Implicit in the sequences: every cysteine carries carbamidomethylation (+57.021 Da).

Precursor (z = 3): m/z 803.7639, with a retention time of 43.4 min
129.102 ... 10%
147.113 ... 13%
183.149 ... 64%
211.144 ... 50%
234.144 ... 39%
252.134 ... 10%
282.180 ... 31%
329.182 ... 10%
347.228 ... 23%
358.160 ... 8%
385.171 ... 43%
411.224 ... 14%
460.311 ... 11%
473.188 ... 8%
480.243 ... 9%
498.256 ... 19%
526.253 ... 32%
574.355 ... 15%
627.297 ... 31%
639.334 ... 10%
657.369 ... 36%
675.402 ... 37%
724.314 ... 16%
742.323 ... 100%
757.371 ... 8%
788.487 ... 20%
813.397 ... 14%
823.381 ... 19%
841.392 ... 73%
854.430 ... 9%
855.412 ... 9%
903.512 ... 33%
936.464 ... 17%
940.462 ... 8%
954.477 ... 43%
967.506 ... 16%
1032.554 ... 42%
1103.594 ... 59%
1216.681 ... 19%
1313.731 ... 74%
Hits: unknown
Measured neutral mass: 2408.270 Da

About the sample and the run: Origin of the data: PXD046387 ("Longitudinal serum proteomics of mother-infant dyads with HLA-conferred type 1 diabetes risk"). Biological source: Homo sapiens. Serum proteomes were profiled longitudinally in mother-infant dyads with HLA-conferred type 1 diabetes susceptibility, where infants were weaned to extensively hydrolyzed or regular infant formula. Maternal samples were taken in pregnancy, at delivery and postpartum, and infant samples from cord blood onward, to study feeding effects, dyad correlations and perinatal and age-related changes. Conditions of this sample: material: cord blood serum; clinical group: HLA-conferred type 1 diabetes risk; time: birth. Enzymatic digestion was performed using trypsin. For these measurements the instrument was Q Exactive HF and fragmentation was done by HCD.